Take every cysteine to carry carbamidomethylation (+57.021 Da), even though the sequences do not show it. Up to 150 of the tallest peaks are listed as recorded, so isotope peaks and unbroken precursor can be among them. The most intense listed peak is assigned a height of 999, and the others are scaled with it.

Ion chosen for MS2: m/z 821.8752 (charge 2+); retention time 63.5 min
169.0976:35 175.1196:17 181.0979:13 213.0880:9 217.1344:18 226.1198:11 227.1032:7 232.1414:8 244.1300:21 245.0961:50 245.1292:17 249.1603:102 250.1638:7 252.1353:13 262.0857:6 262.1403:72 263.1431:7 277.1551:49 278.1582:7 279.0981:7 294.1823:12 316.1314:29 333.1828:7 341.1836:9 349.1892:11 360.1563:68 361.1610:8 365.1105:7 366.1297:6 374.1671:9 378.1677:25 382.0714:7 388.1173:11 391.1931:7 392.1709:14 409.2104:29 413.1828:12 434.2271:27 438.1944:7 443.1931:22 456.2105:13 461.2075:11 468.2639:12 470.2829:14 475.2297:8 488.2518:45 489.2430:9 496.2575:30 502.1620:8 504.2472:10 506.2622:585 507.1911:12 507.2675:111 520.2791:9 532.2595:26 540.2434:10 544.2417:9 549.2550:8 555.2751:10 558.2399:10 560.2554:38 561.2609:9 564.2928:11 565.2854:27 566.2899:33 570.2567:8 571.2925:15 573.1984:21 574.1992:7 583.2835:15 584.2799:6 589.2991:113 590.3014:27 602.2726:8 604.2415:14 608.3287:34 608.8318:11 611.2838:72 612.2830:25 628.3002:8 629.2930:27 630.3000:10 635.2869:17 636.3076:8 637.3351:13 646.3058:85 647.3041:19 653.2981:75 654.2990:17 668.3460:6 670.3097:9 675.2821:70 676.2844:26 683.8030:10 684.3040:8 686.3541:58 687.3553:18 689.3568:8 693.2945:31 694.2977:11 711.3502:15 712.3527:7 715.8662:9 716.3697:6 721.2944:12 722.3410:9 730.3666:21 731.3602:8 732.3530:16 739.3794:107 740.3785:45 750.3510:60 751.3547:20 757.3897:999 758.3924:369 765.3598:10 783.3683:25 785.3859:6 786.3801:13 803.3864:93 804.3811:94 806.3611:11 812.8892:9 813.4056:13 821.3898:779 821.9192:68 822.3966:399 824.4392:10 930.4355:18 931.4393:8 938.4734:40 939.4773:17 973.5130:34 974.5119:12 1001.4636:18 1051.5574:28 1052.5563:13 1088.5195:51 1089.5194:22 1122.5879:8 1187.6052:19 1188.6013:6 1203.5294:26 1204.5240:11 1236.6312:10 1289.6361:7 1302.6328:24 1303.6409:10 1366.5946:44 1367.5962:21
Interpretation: YLYDSAFHPDTGEK
Probability: 90%
Modifications: none
Monoisotopic mass: 1641.7311 Da
Mass error: +2.9 ppm
Cleavages seen: 8 of 13
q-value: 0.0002
Protein: Sidoreflexin (101736404, A0A8R2AIY4)
Residues: 71-84
Organism: Bombyx mori
Labelled peaks: 249.1603 a(2), 250.1638 a(2) 13C, 277.1551 b(2), 278.1582 b(2) 13C, 434.2271 y(4), 549.2550 y(5), 602.2726 y(11)++, 628.3002 y(6)-H2O, 646.3058 y(6), 647.3041 y(6) 13C, 683.8030 y(12)++, 684.3040 y(12)++ 13C, 765.3598 y(7)-H2O, 783.3683 y(7), 930.4355 y(8), 931.4393 y(8) 13C, 1001.4636 y(9), 1203.5294 y(11), 1204.5240 y(11) 13C, 1366.5946 y(12), 1367.5962 y(12) 13C

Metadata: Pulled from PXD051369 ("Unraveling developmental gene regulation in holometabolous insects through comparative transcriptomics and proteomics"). Organism of origin: Bombyx mori. The proteins underwent trypsin digestion. Precursors were fragmented using HCD; instrument: Orbitrap Exploris 480.